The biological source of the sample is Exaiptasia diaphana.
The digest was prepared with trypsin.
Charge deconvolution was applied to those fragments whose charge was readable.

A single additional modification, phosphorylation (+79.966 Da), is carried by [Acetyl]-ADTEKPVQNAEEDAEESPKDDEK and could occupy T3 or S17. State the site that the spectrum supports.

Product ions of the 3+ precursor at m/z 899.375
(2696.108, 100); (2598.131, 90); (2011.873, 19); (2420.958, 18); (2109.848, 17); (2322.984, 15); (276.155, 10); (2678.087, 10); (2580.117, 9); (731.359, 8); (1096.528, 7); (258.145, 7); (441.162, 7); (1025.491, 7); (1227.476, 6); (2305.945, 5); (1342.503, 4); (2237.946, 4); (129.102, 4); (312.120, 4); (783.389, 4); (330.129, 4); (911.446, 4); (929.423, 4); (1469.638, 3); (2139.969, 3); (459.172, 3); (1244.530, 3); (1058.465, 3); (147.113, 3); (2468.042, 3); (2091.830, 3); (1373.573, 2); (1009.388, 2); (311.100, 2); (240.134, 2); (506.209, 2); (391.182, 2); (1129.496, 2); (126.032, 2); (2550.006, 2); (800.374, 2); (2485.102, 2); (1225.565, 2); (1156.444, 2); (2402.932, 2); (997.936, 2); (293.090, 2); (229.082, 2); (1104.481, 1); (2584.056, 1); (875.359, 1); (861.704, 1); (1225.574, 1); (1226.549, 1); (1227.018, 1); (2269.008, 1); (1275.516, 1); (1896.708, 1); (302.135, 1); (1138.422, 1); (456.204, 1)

With the modification on S17 there is a fit to b9 at 1025.491, b10 at 1096.528 and y18 at 2109.848; with it on T3 there is not. The peptide is [Acetyl]-ADTEKPVQNAEEDAEES[Phospho]PKDDEK; the site is S17.

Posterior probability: 0.99
Assignments:
147.113,y1
276.155,y2
391.182,y3
506.209,y4
731.359,y6
1156.444,y9
1227.476,y10
1342.503,y11
2109.848,y18
2237.946,y19
2468.042,y21
229.082,b2
330.129,b3
459.172,b4
783.389,b7
911.446,b8
1025.491,b9
1096.528,b10
1225.565,b11
1469.638,b13
2305.945,b20
2420.958,b21
2550.006,b22
1275.516,b22++
129.102,y1-H2O
258.145,y2-H2O
800.374,y7-H3PO4
929.423,y8-H3PO4
1009.388,y8-H2O
1058.465,y9-H3PO4
1138.422,y9-H2O
1129.496,y10-H3PO4
1244.530,y11-H3PO4
1373.573,y12-H3PO4
1896.708,y16-NH3
2011.873,y18-H3PO4
2091.830,y18-H2O
2139.969,y19-H3PO4
2269.008,y20-H3PO4
2485.102,y22-H3PO4
312.120,b3-H2O
441.162,b4-H2O
1104.481,b20-H3PO4++
2322.984,b21-H3PO4
2402.932,b21-H2O
302.135,a3
2696.108,precursor